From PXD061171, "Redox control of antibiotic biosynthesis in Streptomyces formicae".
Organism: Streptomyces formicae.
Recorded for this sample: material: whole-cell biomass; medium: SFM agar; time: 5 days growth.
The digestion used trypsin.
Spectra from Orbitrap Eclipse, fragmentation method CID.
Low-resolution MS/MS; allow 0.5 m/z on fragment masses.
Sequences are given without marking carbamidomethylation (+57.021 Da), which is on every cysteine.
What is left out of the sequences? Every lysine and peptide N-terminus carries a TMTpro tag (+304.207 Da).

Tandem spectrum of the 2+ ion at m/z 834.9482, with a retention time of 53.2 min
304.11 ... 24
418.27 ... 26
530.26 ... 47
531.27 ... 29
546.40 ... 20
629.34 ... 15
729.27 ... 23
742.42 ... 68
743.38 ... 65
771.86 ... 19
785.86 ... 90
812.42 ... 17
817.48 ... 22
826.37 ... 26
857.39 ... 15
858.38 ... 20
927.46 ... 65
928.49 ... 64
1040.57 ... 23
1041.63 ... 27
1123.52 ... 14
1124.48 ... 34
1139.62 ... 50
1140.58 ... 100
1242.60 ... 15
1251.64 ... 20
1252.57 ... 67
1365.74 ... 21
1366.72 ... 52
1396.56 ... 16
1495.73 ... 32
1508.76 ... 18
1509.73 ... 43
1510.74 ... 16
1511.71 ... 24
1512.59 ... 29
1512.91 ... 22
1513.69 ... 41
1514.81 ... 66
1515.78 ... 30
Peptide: LGAHEDIVPEER
Conf.: very strong
Elemental formula: C66[13C]7H118N18[15N]2O24; Calculated mass: 1667.8803 Da; Share of listed intensity explained: 30%; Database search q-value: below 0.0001; Observed mass: 1667.882 Da
Peak annotations:
- y2, 304.11
- b1, 418.27
- y4, 530.26
- b3, 546.40
- y5, 629.34
- y6, 742.42
- b5, 812.42
- y7, 857.39
- b6, 927.46
- b7, 1040.57
- y9, 1123.52
- b8, 1139.62
- y11, 1251.64
- b10, 1365.74